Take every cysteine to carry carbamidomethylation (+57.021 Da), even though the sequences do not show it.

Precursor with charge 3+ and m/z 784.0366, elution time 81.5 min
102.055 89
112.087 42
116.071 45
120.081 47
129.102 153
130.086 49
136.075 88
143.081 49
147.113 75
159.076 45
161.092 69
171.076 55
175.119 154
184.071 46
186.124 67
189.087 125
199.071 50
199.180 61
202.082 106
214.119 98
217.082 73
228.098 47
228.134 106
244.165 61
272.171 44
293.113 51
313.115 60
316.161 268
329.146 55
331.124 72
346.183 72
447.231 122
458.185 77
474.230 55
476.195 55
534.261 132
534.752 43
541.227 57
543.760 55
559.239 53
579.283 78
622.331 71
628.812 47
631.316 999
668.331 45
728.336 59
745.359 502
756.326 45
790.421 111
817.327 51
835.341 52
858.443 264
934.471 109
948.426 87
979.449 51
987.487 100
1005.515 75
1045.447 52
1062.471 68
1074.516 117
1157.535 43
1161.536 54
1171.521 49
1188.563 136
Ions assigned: {"y1": 175.119, "y3": 346.183, "y4": 447.231, "y5": 534.261, "y6": 631.316, "y6(2+)": 316.161, "y7": 745.359, "y8": 858.443, "y9": 987.487, "y10": 1074.516, "y11": 1188.563, "b2": 189.087, "b5": 476.195, "b9": 835.341, "b10": 948.426, "b11": 1062.471, "b12": 1161.536, "y7-17": 728.336, "b2-18": 171.076, "b3-18": 228.098, "b4-18": 329.146, "b5-18": 458.185, "b6-18": 559.239, "b9-18": 817.327, "b11-17": 1045.447, "a2": 161.092, "TG internal": 159.076, "SN-18 internal": 184.071, "NV-28 internal": 186.124, "SE-18 internal": 199.071, "SN internal": 202.082, "NV internal": 214.119, "SE internal": 217.082, "NI internal": 228.134, "NSE-18 internal": 313.115, "NSE internal": 331.124, "imm. E": 102.055, "imm. R-17": 112.087}
Top hit: STGTETGSNINVNSELNPSTGNR isolated at M+1, 0.90
Modifications: none
Formula: C92H153N31O41
Organism: Homo sapiens
Observed mass: 2349.088 Da (M+1 peak)

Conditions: Species: Homo sapiens. Sample conditions: strain: primary erythroid progenitor (CFU-E) cells; material: whole cell lysate; clinical group: healthy donor; treatment: unstimulated, growth factor deprived; method: label-free LC-MS/MS, Q Exactive. Digestion was done with trypsin. Spectra were acquired by HCD fragmentation.